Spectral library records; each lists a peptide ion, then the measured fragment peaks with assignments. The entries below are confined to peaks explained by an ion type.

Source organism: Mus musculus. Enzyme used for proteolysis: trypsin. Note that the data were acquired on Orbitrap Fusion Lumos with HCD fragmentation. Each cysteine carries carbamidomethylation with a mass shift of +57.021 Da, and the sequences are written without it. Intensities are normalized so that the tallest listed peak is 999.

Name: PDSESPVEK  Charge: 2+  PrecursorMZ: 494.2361
102.055	82	immonium E
129.102	322	y1-H2O
130.086	231	y1-NH3
147.112	326	y1
169.134	115	int PV-CO
185.092	447	a2
197.127	93	int PV
213.087	620	b2
258.145	293	y2-H2O
276.156	325	y2
284.161	111	int SPV
300.119	109	b3
326.171	191	int PVE
332.107	83	int DSE
375.225	103	y3
429.164	86	b4
472.276	538	y4
485.231	82	parent-H2O++
498.186	131	b5-H2O
516.195	211	b5
559.309	289	y5
688.350	237	y6
775.383	684	y7
872.391	102	y8-H2O
890.410	999	y8
P(correct): 99%